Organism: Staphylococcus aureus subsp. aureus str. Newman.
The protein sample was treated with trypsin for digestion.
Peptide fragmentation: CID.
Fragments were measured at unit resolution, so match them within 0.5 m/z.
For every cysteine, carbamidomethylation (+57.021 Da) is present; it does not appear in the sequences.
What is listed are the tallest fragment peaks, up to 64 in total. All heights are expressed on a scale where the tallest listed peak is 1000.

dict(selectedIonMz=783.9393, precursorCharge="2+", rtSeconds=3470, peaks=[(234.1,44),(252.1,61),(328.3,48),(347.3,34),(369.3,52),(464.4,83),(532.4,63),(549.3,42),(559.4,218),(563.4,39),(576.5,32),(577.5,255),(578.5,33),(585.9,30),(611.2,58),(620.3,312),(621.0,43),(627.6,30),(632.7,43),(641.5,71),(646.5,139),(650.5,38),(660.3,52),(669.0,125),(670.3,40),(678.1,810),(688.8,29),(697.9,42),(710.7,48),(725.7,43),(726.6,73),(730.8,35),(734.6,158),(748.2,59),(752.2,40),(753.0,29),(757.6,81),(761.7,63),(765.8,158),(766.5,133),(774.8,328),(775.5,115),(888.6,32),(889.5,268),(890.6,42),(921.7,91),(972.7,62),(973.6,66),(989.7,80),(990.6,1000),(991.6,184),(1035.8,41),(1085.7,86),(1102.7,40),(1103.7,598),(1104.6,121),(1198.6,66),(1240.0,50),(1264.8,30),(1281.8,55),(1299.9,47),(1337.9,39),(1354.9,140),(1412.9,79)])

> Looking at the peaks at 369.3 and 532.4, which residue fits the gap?
Taking the difference yields 163.1, in agreement with tyrosine (Y), residue mass 163.1.

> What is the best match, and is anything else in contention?
VIDK(+8)LTNENYTIK(+8), probability 99%

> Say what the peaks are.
[(328.3, "b3"), (369.3, "y3"), (464.4, "b4"), (532.4, "y4"), (559.4, "b5-H2O"), (577.5, "b5"), (578.5, "b5 isotope"), (620.3, "y10++"), (646.5, "y5"), (669.0, "y11-H2O++"), (678.1, "y11++"), (734.6, "y12++"), (774.8, "prec-H2O++"), (889.5, "y7"), (890.6, "y7 isotope"), (921.7, "b8"), (972.7, "y8-H2O"), (973.6, "y8-NH3"), (990.6, "y8"), (991.6, "y8 isotope"), (1035.8, "b9"), (1085.7, "y9-H2O"), (1103.7, "y9"), (1104.6, "y9 isotope"), (1198.6, "b10"), (1240.0, "y10"), (1281.8, "b11-H2O"), (1299.9, "b11"), (1337.9, "y11-NH3"), (1354.9, "y11"), (1412.9, "b12")]

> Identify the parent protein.
Aerobic glycerol-3-phosphate dehydrogenase (glpD, Q99UH2), residues 210 to 222.

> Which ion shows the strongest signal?
Ion: y8. m/z: 990.6. Corresponds to the last 8 residues (TNENYTIK), charge 1+.

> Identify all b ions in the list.
b3, b4, b5, b8, b9, b10, b11 and b12.